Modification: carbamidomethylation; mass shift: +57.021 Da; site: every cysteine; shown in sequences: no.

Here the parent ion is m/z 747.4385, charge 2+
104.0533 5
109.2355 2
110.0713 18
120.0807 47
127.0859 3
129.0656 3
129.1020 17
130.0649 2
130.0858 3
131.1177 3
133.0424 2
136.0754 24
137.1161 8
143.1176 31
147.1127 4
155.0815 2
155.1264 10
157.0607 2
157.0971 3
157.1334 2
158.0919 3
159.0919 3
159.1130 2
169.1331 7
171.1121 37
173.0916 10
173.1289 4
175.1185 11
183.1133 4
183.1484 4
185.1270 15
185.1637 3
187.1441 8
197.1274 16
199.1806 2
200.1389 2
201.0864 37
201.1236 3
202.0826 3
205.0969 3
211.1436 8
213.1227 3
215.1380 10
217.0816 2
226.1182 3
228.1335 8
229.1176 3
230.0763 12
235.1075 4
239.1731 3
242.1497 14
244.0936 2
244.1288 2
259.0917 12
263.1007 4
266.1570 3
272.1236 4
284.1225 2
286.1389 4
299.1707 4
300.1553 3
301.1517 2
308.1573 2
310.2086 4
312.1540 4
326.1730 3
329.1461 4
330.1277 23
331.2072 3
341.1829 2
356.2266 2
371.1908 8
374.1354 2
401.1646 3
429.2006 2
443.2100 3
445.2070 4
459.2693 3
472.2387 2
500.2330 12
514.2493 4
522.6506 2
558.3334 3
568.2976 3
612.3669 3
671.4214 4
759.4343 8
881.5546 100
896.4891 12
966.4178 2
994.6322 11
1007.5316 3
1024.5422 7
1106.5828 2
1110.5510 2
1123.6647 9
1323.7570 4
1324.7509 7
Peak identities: a2 = 143.1176 | y1-NH3 = 158.0919 | b2 = 171.1121 | y1 = 175.1185 | b3 = 242.1497 | internal VAE = 300.1553 | internal AEQ[Deamidated] = 330.1277 | y3 = 331.2072 | b4 = 371.1908 | internal AEQ[Deamidated]I = 443.2100 | y4 = 459.2693 | a5 = 472.2387 | b5 = 500.2330 | y5 = 558.3334 | y6 = 671.4214 | y8 = 881.5546 | y9 = 994.6322 | y12 = 1323.7570
Likeliest peptide: AVAEQ[Deamidated]IPLLVQGVR 99%
Modifications: deamidation on Q5 | Explained intensity: 36% | Cleavages seen: 10 of 13 | Protein: Talin-1 (TLN1, Q9Y490)

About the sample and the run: Sampled organism(s): Homo sapiens. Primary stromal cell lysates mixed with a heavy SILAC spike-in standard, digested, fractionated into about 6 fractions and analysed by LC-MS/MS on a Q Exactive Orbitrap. The peptides come from proteins digested with trypsin. Precursor fragmentation: HCD.